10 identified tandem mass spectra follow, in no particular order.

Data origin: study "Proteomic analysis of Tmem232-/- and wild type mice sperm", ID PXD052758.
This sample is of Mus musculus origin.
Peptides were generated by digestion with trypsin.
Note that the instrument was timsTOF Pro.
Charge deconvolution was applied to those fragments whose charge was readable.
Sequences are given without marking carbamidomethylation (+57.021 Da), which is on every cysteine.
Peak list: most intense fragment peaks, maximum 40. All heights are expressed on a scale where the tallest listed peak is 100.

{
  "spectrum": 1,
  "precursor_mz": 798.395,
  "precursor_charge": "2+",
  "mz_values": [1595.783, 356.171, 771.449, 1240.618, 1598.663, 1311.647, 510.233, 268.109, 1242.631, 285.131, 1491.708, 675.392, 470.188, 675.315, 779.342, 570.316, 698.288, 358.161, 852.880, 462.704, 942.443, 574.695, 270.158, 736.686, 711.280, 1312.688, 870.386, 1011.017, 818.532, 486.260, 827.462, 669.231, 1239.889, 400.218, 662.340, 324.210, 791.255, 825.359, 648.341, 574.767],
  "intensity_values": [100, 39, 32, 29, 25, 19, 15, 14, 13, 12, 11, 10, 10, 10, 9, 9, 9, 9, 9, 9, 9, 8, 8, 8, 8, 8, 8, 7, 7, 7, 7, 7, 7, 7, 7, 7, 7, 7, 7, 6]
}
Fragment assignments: 771.449 (y_7+); 1240.618 (y_11+); 1311.647 (y_12+ +A); 285.131 (b_2+ +FH); 356.171 (b_3+ +A); 825.359 (b_7+); 510.233 (b_9++ +PP); 1595.783 (precursor+); 470.188 (int(PEDQ))
Shortlist:
1. FHAPEDQPPVMVTK, 90%
Mods: none; Elemental formula: C72H110N18O21S; Theoretical neutral mass: 1594.7814 Da; Matched intensity: 49%; Bonds covered: 4 of 13

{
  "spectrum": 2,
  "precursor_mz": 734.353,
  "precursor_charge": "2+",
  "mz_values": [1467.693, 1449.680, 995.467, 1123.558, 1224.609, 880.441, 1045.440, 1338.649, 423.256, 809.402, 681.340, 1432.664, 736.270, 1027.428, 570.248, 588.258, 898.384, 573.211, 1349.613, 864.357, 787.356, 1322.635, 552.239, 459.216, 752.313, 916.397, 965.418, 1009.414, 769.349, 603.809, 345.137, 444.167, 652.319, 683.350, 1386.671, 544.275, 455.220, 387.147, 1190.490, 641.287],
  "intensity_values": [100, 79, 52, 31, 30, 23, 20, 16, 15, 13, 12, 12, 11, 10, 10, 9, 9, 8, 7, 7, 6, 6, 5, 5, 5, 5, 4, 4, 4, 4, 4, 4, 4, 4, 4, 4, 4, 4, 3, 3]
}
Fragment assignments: 423.256 (y_3+ +YIK); 681.340 (y_5+ +EE); 809.402 (y_6+ +Q); 880.441 (y_7+ +A); 995.467 (y_8+ +D); 1123.558 (y_9+ +K); 1224.609 (y_10+ +T); 1338.649 (y_11+ +N); 345.137 (b_3+ +ENT); 588.258 (b_5+ +KD); 787.356 (b_7+ +AQ); 916.397 (b_8+ +E); 1045.440 (b_9+ +E); 603.809 (y_10-H2O++); 455.220 (b_4-H2O+); 570.248 (b_5-H2O+); 641.287 (b_6-H2O+); 769.349 (b_7-H2O+); 898.384 (b_8-H2O+); 1027.428 (b_9-H2O+); 1190.490 (b_10-H2O+); 1467.693 (precursor+); 387.147 (int(QEE)); 459.216 (int(NTKD))
Shortlist:
1. ENTKDAQEEYIK, 99%
Mods: none; Elemental formula: C62H98N16O25; Theoretical neutral mass: 1466.6889 Da; Matched intensity: 70%; Bonds covered: 9 of 11

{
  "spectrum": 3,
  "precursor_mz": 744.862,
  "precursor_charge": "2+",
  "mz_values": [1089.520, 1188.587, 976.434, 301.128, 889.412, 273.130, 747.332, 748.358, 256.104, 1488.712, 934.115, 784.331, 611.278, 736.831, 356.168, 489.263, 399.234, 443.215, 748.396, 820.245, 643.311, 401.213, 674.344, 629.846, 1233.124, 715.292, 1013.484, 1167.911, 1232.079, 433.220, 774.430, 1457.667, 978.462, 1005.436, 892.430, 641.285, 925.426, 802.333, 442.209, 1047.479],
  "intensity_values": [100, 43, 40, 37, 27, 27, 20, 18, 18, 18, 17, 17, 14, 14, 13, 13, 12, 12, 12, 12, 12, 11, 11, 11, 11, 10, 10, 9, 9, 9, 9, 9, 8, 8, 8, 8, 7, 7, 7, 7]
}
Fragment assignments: 747.332 (y_5+); 889.412 (y_7+ +AA); 976.434 (y_8+ +S); 1089.520 (y_9+ +L); 1188.587 (y_10+ +V); 301.128 (b_2+ +NW); 433.220 (y_3-NH3+); 273.130 (a_2+); 1488.712 (precursor+); 399.234 (int(WVL))
Shortlist:
1. NWVLSAAHCFQR, 90%
Mods: only the fixed ones; Elemental formula: C66H97N21O17S; Theoretical neutral mass: 1487.7092 Da; Matched intensity: 50%; Bonds covered: 5 of 11

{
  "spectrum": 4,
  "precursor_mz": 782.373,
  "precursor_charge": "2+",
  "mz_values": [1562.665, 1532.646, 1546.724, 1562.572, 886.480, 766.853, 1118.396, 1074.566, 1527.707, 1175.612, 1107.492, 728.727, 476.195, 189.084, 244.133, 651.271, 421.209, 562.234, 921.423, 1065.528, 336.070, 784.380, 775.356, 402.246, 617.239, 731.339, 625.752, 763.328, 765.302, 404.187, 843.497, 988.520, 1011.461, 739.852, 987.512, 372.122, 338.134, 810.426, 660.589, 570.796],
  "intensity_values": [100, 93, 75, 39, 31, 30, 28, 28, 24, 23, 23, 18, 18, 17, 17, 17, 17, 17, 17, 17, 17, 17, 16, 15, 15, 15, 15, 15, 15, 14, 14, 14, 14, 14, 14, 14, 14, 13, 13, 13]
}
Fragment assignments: 402.246 (y_3+ +VQR); 886.480 (y_7+); 987.512 (y_8+ +T); 1074.566 (y_9+ +S); 1175.612 (y_10+ +T); 372.122 (b_3-NH3+); 988.520 (y_8+ M+1)
Shortlist:
1. QMETSTLQNEVQR, 90%
Mods: none; Elemental formula: C62H106N20O25S; Theoretical neutral mass: 1562.7359 Da; Matched intensity: 15%; Bonds covered: 5 of 12

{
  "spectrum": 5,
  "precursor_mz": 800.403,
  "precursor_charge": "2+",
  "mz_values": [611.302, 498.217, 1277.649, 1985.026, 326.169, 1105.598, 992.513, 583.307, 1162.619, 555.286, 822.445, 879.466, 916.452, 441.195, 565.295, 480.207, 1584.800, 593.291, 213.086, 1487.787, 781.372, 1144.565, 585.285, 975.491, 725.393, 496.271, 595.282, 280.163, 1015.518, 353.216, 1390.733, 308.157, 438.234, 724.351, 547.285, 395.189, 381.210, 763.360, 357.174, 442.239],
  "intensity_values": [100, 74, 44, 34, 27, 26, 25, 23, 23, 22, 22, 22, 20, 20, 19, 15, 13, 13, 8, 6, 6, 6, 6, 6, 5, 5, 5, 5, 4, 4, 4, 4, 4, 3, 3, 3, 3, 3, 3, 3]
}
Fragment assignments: 916.452 (y_8+); 1015.518 (y_9+ +V); 1144.565 (y_10+ +E); 357.174 (b_3+ +VQE); 585.285 (b_5+ +VE); 438.234 (b_4-H2O+)
Shortlist:
1. VQEVEVPEDFGPVR, 90%
Mods: none; Elemental formula: C71H110N18O24; Theoretical neutral mass: 1598.7940 Da; Matched intensity: 7%; Bonds covered: 4 of 13

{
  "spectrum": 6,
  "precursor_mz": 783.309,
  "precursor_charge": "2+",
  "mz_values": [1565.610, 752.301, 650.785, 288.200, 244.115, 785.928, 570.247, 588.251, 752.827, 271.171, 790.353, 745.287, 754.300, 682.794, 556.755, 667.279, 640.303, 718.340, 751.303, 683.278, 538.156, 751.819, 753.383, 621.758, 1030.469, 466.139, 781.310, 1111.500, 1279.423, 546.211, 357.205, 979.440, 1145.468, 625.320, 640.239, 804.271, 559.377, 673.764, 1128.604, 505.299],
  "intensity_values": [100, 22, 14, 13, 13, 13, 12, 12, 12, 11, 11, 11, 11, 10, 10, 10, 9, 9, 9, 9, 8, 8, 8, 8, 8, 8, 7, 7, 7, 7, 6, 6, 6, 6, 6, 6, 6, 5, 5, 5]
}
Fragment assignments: 288.200 (y_2+ +LR); 790.353 (y_6+); 588.251 (y_9++ +M(ox)TH); 538.156 (b_5+); 1111.500 (y_9-CH4SO+); 673.764 (y_11-NH3++); 1565.610 (precursor+)
Shortlist:
1. SDGMM(ox)THDEEELR, 85%
Mods: oxidation on M5; Elemental formula: C60H96N18O27S2; Theoretical neutral mass: 1564.6134 Da; Matched intensity: 34%; Bonds covered: 4 of 12

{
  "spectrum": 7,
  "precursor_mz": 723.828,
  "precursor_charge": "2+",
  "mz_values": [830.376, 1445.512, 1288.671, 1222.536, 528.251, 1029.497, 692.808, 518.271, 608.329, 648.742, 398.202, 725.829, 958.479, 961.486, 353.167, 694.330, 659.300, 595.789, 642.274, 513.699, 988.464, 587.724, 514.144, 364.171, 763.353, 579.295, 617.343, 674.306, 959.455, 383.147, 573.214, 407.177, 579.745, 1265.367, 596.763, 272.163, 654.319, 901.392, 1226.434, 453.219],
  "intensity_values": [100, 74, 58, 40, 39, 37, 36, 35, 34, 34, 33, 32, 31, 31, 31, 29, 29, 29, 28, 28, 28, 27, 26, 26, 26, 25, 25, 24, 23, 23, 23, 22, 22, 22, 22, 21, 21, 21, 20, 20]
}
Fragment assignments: 659.300 (y_5+); 830.376 (y_7+ +GN); 901.392 (y_8+ +A); 674.306 (b_7+); 642.274 (y_5-NH3+); 407.177 (y_7-NH3++); 528.251 (b_5-H2O+)
Shortlist:
1. VMTDVAGNPEEER, 90%
Mods: none; Elemental formula: C58H95N17O24S; Theoretical neutral mass: 1445.6457 Da; Matched intensity: 21%; Bonds covered: 4 of 12

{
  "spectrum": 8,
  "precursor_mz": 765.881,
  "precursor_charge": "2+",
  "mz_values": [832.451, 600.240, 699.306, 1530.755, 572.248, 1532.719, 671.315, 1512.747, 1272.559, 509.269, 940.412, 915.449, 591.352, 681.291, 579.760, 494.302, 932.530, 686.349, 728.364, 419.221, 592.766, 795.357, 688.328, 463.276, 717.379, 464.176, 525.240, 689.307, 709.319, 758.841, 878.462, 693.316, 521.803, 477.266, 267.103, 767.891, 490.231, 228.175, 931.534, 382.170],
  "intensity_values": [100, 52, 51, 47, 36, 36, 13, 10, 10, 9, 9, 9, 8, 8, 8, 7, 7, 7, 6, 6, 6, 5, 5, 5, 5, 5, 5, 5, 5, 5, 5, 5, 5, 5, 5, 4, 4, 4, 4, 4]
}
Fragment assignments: 494.302 (y_4+); 591.352 (y_5+ +P); 832.451 (y_8+ +PGS); 931.534 (y_9+ +V); 600.240 (b_5+); 699.306 (b_6+ +V); 940.412 (b_9+ +PGS); 592.766 (b_11++ +PF); 477.266 (y_4-NH3+); 717.379 (y_7-H2O+); 681.291 (b_6-H2O+); 572.248 (a_5+); 671.315 (a_6+); 1530.755 (precursor+)
Shortlist:
1. FADEHVPGSPFTVK, 90%
Mods: none; Elemental formula: C71H103N17O21; Theoretical neutral mass: 1529.7514 Da; Matched intensity: 66%; Bonds covered: 5 of 13

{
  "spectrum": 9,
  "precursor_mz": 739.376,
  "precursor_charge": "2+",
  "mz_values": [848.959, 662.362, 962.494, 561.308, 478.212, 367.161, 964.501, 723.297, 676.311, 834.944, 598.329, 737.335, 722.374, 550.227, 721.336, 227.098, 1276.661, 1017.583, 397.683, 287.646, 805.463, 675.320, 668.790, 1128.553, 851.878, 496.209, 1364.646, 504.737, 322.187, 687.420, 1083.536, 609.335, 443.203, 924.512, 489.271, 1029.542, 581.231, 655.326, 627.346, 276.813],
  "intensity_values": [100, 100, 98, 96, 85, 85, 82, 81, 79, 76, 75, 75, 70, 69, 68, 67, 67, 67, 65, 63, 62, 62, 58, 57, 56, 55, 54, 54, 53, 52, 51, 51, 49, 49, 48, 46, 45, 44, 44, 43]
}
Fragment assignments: 561.308 (y_4+); 662.362 (y_5+ +T); 962.494 (y_7+ +NW); 1364.646 (y_11+)
Shortlist:
1. LSSDINWTCLLR, 90%
Mods: only the fixed ones; Elemental formula: C64H104N18O20S; Theoretical neutral mass: 1476.7395 Da; Matched intensity: 13%; Bonds covered: 4 of 11

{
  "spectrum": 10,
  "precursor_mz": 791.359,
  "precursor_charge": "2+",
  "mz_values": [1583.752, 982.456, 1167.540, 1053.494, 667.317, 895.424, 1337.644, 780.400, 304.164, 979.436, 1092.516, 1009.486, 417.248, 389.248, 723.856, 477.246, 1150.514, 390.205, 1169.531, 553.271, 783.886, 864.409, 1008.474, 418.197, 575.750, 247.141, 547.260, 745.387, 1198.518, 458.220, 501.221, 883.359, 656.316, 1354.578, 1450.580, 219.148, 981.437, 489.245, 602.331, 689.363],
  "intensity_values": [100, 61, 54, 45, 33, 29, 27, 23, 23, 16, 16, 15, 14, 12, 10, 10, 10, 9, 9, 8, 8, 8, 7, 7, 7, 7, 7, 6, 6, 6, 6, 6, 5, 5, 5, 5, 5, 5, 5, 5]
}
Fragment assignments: 477.246 (y_4+); 864.409 (y_7+ +NCI); 979.436 (y_8+ +D); 1092.516 (y_9+ +L)
Shortlist:
1. SELCLDNCIGICK, 90%
Mods: only the fixed ones; Elemental formula: C63H108N18O23S3; Theoretical neutral mass: 1580.6997 Da; Matched intensity: 8%; Bonds covered: 4 of 12